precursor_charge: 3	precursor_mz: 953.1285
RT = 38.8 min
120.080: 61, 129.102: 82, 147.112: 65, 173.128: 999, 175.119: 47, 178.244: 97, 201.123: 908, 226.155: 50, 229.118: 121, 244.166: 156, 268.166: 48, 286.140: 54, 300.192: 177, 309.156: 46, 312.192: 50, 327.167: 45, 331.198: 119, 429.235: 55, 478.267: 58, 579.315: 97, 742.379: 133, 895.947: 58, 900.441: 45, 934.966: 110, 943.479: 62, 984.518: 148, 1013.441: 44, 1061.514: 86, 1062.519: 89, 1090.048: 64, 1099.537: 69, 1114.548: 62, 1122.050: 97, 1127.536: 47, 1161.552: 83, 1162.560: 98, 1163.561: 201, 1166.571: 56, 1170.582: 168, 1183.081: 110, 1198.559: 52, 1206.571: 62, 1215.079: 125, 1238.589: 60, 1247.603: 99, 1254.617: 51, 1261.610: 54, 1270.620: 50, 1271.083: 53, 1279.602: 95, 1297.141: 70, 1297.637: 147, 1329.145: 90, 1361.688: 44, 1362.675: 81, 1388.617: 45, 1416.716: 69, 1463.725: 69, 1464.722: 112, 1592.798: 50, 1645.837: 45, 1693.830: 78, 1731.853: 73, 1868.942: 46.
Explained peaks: 147.112: y1+ | 244.166: y2+ | 331.198: y3+ | 478.267: y4+ | 579.315: y5+ | 742.379: y6+ | 984.518: y8+ | 1099.537: y9+ | 1170.582: y10+ | 1416.716: y12+ | 1731.853: y15+ | 1868.942: y16+ | 934.966: y16++ | 1122.050: y20++ | 1215.079: y22++ | 1279.602: y23++ | 1329.145: y24++ | 201.123: b2+ | 300.192: b3+ | 429.235: b4+ | 129.102: y1-H2O+ | 226.155: y2-H2O+ | 1090.048: y20-CH4SO++ | 1183.081: y22-CH4SO++ | 1206.571: y22-NH3++ | 1247.603: y23-CH4SO++ | 1271.083: y23-NH3++ | 1297.141: y24-CH4SO++ | 1062.519: b11-CH4SO+ | 173.128: a2+ | 229.118: internal VE | 286.140: internal VEG | 120.080: imm(F) | 1297.637: y24-CH4SO++ isotope
Ranking: {"TVVEGEGGM(ox)IHSDIFVADGK(cam)YTFSPK": "medium, 75%", "other": "very low, 25%"}

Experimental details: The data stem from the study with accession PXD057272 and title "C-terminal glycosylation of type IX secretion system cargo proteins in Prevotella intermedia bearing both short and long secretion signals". The sample material stems from Prevotella intermedia ATCC 25611 = DSM 20706. Experimental condition: strain: ATCC 25611; medium: brain-heart infusion and tryptic soy broth with hemin, vitamin K and cysteine; time: 24 h growth. The proteins were cleaved with trypsin. MS used: Orbitrap Fusion Lumos.